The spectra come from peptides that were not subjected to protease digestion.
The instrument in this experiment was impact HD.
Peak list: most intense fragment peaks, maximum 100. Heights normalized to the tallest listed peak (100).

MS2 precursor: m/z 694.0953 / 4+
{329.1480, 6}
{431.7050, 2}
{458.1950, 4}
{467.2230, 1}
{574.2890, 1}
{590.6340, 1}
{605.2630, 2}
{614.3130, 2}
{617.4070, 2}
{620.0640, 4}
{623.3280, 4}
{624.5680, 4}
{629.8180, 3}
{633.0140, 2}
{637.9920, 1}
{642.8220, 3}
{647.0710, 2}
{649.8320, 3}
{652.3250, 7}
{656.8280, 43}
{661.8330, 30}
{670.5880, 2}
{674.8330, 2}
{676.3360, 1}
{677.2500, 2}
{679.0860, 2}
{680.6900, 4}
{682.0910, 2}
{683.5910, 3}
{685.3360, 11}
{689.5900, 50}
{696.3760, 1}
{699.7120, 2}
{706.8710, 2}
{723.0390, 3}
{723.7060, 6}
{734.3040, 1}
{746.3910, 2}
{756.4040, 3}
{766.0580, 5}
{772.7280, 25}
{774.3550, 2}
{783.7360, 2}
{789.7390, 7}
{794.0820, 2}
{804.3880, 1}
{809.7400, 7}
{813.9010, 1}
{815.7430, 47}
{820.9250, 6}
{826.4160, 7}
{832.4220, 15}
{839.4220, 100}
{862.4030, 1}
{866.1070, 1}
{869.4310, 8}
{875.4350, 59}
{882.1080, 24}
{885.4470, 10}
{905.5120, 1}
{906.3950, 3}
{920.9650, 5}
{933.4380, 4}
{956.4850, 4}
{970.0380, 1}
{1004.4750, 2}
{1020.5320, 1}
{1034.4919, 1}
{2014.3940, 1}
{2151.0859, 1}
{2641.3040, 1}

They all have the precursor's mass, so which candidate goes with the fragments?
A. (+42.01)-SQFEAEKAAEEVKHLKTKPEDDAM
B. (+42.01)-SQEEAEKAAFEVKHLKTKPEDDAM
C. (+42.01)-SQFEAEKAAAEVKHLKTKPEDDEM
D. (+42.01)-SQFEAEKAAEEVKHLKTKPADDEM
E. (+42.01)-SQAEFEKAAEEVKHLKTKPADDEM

Option E. Matched b and y ions: 30 for A, 14 for B, 21 for C, 32 for D and 36 for E.

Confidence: confident
What each peak is:
677.2500  y6+
906.3950  y8+
1034.4919  y9+
574.2890  y10++
642.8220  y11++
706.8710  y12++
756.4040  y13++
820.9250  y14++
885.4470  y15++
590.6340  y15+++
920.9650  y16++
614.3130  y16+++
956.4850  y17++
637.9920  y17+++
1020.5320  y18++
680.6900  y18+++
723.7060  y19+++
772.7280  y20+++
815.7430  y21+++
839.4220  y22+++
629.8180  y22++++
882.1080  y23+++
661.8330  y23++++
329.1480  b3+
458.1950  b4+
605.2630  b5+
734.3040  b6+
862.4030  b7+
431.7050  b7++
933.4380  b8+
467.2230  b8++
1004.4750  b9+
813.9010  b14++
623.3280  b16+++
699.7120  b18+++
794.0820  b21+++
832.4220  b22+++
875.4350  b23+++
2151.0859  y19-H2O+
689.5900  p-H2O++++